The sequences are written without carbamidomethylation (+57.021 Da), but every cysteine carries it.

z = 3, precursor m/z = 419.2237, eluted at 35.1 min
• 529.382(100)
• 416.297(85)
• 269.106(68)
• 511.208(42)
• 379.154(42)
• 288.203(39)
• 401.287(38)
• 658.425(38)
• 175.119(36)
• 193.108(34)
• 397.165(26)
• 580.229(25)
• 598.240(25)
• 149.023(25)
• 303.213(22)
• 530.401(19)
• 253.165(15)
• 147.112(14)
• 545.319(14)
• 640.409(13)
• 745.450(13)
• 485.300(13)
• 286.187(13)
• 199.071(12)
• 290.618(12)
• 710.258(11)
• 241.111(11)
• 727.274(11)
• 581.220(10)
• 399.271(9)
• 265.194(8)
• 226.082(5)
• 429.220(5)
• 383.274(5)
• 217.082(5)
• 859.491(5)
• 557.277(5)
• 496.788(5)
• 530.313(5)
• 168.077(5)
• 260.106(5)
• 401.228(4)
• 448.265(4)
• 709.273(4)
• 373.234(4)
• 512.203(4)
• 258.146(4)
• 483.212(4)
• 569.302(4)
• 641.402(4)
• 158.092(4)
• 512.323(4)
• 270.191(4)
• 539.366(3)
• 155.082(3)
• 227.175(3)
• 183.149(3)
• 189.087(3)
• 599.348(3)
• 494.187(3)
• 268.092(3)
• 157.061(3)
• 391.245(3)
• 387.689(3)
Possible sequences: {"HMQNSEIIRK": "confident, 99%"}
Modifications: none
Formula: C52H90N18O16S
Monoisotopic mass: 1254.6503 Da
Protein match: Cohesin subunit SA-2 (STAG2, Q8N3U4)
Residues: 138-147
Protein's organism: Homo sapiens
Measured neutral mass: 1254.649 Da
Residues whose order the peaks leave open: H1-M2
Identified fragments: y4 at 529.382; y3 at 416.297; b2 at 269.106; b4 at 511.208; b3-H2O at 379.154; y5 at 658.425; b3 at 397.165; b5-H2O at 580.229; b5 at 598.240; y2 at 303.213; y1 at 147.112; y5-H2O at 640.409; y6 at 745.450; y2-NH3 at 286.187; SE-H2O internal at 199.071; b5-H2O(2+) at 290.618; b6-NH3 at 710.258; a2 at 241.111; y3-NH3 at 399.271; y4(2+) at 265.194; IIR internal at 383.274; SE internal at 217.082; y7 at 859.491; MQ internal at 260.106; b6-H2O at 709.273; y6(2+) at 373.234; a4 at 483.212; y5-NH3 at 641.402; IR internal at 270.191; II internal at 227.175; SE-CO internal at 189.087

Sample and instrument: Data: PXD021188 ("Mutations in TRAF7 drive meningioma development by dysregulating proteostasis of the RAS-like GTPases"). Material from Homo sapiens was analysed. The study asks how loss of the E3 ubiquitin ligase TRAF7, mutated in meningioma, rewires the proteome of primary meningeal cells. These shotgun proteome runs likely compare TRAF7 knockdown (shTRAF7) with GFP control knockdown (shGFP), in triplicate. Tryptic digests of meningeal cells; about 3 µg peptides on an Ultimate 3000 RSLCnano with in-house C18 column and 140 min gradient, coupled to a Q Exactive HF; data-dependent top-16 acquisition, positive mode, HCD. Experimental condition: material: primary meningeal cells; extract: tryptic digest, total proteome. Protein cleavage by trypsin. Data were collected on Q Exactive HF.